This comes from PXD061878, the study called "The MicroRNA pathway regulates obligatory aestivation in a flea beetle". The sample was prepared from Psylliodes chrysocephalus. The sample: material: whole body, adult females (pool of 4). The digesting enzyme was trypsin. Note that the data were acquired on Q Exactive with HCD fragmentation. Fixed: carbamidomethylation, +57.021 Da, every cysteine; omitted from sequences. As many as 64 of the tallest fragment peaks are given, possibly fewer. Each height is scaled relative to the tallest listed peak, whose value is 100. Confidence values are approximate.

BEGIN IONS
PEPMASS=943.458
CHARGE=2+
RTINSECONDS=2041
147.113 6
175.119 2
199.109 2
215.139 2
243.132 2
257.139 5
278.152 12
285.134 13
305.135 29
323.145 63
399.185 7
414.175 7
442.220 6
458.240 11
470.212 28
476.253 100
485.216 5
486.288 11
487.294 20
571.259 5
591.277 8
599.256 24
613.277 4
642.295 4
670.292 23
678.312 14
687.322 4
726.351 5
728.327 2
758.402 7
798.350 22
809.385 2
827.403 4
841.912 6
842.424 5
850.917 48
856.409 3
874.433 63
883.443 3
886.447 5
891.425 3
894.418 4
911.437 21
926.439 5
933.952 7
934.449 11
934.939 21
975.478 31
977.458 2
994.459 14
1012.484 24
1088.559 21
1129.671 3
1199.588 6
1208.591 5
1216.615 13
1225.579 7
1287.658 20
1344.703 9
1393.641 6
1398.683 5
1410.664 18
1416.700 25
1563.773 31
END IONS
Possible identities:
1) NAHFEAQLTPVSDPTMK (0.99)
Molecular formula: C82H128N22O27S | Matched intensity: 88% | Cleavages seen: 14 of 16 | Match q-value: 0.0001 | Source protein: Titin (PSYICH_LOCUS13344, A0A9P0D1M7) | Location: 747-763 | Species: Psylliodes chrysocephalus | Stretches of unproven order: P10-V11, P14-T15
Fragment matches: 147.113 = y1, 199.109 = TP internal, 215.139 = LT internal, 257.139 = HF-CO internal, 278.152 = y2, 285.134 = HF internal, 305.135 = b3-H2O, 323.145 = b3, 399.185 = PVSD internal, 414.175 = HFE internal, 442.220 = a4, 458.240 = y4-H2O, 470.212 = b4, 476.253 = y4, 485.216 = AHFE internal, 571.259 = a5, 591.277 = y5, 599.256 = b5, 642.295 = a6, 670.292 = b6, 678.312 = y6, 798.350 = b7, 841.912 = y15-H2O(2+), 850.917 = y15(2+), 874.433 = y8, 883.443 = a8, 886.447 = y16(2+), 894.418 = b8-NH3, 911.437 = b8, 934.449 = precursor-H2O(2+), 934.939 = precursor-NH3(2+), 975.478 = y9, 994.459 = b9-H2O, 1012.484 = b9, 1088.559 = y10, 1199.588 = y11-NH3, 1208.591 = b11, 1216.615 = y11, 1287.658 = y12, 1393.641 = b13-NH3, 1398.683 = y13-H2O, 1410.664 = b13, 1416.700 = y13, 1563.773 = y14